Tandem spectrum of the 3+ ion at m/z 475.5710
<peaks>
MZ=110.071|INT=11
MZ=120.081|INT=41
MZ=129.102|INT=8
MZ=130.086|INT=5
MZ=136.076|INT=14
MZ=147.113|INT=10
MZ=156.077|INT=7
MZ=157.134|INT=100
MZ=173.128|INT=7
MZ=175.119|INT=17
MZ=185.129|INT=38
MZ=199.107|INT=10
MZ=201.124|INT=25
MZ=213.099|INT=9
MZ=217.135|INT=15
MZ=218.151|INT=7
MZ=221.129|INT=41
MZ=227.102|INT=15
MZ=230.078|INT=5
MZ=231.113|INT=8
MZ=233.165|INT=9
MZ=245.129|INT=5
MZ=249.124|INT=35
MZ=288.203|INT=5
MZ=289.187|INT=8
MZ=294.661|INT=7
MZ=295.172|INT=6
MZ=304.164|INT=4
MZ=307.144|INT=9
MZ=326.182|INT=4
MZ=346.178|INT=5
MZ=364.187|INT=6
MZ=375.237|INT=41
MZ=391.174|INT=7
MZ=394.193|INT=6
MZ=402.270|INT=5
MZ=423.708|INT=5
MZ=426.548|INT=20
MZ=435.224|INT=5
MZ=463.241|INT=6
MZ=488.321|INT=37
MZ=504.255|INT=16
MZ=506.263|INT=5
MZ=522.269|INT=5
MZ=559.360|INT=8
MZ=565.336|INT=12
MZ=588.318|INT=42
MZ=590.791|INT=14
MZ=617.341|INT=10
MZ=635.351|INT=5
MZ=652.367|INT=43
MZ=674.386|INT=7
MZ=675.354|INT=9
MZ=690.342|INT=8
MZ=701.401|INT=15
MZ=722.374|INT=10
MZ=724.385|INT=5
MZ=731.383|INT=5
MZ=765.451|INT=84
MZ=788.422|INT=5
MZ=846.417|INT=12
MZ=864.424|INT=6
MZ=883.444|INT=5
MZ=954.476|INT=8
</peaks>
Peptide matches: {"FPPEASGYLHIGH": 0.90}
Theoretical neutral mass: 1423.6884 Da; Precursor error: +1.9 ppm; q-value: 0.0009; Taxon: Mus musculus; Specificity: one end was not made by the enzyme
Fragment assignments:
<peaks>
MZ=110.071|INT=11 "imm H"
MZ=120.081|INT=41 "imm F"
MZ=129.102|INT=8 "unknown"
MZ=130.086|INT=5 "unknown"
MZ=136.076|INT=14 "imm Y"
MZ=147.113|INT=10 "unknown"
MZ=156.077|INT=7 "y1"
MZ=157.134|INT=100 "unknown"
MZ=173.128|INT=7 "unknown"
MZ=175.119|INT=17 "unknown"
MZ=185.129|INT=38 "unknown"
MZ=199.107|INT=10 "unknown"
MZ=201.124|INT=25 "unknown"
MZ=213.099|INT=9 "y2"
MZ=217.135|INT=15 "a2"
MZ=218.151|INT=7 "unknown"
MZ=221.129|INT=41 "unknown"
MZ=227.102|INT=15 "unknown"
MZ=230.078|INT=5 "unknown"
MZ=231.113|INT=8 "unknown"
MZ=233.165|INT=9 "unknown"
MZ=245.129|INT=5 "b2"
MZ=249.124|INT=35 "unknown"
MZ=288.203|INT=5 "unknown"
MZ=289.187|INT=8 "unknown"
MZ=294.661|INT=7 "unknown"
MZ=295.172|INT=6 "unknown"
MZ=304.164|INT=4 "unknown"
MZ=307.144|INT=9 "unknown"
MZ=326.182|INT=4 "y3"
MZ=346.178|INT=5 "unknown"
MZ=364.187|INT=6 "unknown"
MZ=375.237|INT=41 "unknown"
MZ=391.174|INT=7 "unknown"
MZ=394.193|INT=6 "unknown"
MZ=402.270|INT=5 "unknown"
MZ=423.708|INT=5 "unknown"
MZ=426.548|INT=20 "y12^3"
MZ=435.224|INT=5 "unknown"
MZ=463.241|INT=6 "y4"
MZ=488.321|INT=37 "unknown"
MZ=504.255|INT=16 "unknown"
MZ=506.263|INT=5 "unknown"
MZ=522.269|INT=5 "unknown"
MZ=559.360|INT=8 "unknown"
MZ=565.336|INT=12 "unknown"
MZ=588.318|INT=42 "unknown"
MZ=590.791|INT=14 "y11^2"
MZ=617.341|INT=10 "unknown"
MZ=635.351|INT=5 "unknown"
MZ=652.367|INT=43 "unknown"
MZ=674.386|INT=7 "unknown"
MZ=675.354|INT=9 "unknown"
MZ=690.342|INT=8 "unknown"
MZ=701.401|INT=15 "unknown"
MZ=722.374|INT=10 "unknown"
MZ=724.385|INT=5 "unknown"
MZ=731.383|INT=5 "unknown"
MZ=765.451|INT=84 "unknown"
MZ=788.422|INT=5 "unknown"
MZ=846.417|INT=12 "unknown"
MZ=864.424|INT=6 "unknown"
MZ=883.444|INT=5 "y8"
MZ=954.476|INT=8 "y9"
</peaks>

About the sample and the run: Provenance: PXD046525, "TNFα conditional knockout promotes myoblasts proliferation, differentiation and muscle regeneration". The biological material was derived from Mus musculus. The proteins were cleaved with trypsin. Spectra were recorded on Orbitrap Exploris 480 using HCD fragmentation.